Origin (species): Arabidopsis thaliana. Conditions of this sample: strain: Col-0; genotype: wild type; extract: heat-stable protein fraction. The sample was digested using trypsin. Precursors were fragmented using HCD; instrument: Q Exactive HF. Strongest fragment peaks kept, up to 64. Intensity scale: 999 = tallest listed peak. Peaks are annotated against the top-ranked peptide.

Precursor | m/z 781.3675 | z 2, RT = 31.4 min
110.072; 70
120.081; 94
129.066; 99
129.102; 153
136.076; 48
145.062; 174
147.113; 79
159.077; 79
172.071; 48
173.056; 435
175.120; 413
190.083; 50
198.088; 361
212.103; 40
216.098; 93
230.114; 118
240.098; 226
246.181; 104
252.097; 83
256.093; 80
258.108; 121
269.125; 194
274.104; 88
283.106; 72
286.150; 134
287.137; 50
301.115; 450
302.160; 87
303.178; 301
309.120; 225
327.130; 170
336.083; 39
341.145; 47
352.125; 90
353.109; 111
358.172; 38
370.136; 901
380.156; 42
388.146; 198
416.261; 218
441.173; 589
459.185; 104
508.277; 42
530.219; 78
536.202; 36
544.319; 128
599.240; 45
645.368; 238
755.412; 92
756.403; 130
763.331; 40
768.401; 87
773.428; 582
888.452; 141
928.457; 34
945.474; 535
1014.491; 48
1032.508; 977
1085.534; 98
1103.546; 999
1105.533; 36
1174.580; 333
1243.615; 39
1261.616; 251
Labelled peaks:
1103.546 → y10
1032.508 → y9
370.136 → b3-H2O
441.173 → b4-H2O
773.428 → y6
945.474 → y8
301.115 → b2
173.056 → b1
175.120 → y1
198.088 → int(QS-H2O)
1174.580 → y11
303.178 → y2
1261.616 → y12
645.368 → y5
416.261 → y3
388.146 → b3
269.125 → int(QSA-H2O)
145.062 → a1
888.452 → y7
286.150 → y2-NH3
756.403 → y6-NH3
544.319 → y4
230.114 → int(QT)
459.185 → b4
1085.534 → y10-H2O
216.098 → int(QS)
755.412 → y6-H2O
159.077 → int(SA)
530.219 → b5
283.106 → b2-H2O
287.137 → int(QSA)
1014.491 → y9-H2O
599.240 → b6-H2O
212.103 → int(QT-H2O)
1243.615 → y12-H2O
358.172 → int(QTQ)
928.457 → y8-NH3
ID: [Carbamyl]-EQSAASGDQTQIQR
Match confidence: 90%
Monoisotopic mass: 1560.7128 Da
Precursor mass error: +4.9 ppm
Explained intensity: 80%
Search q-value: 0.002
Protein match: SEED MATURATION PROTEIN 1 (SMP1, Q9LE44)
Protein positions: 58-71
Observed mass: 1560.720 Da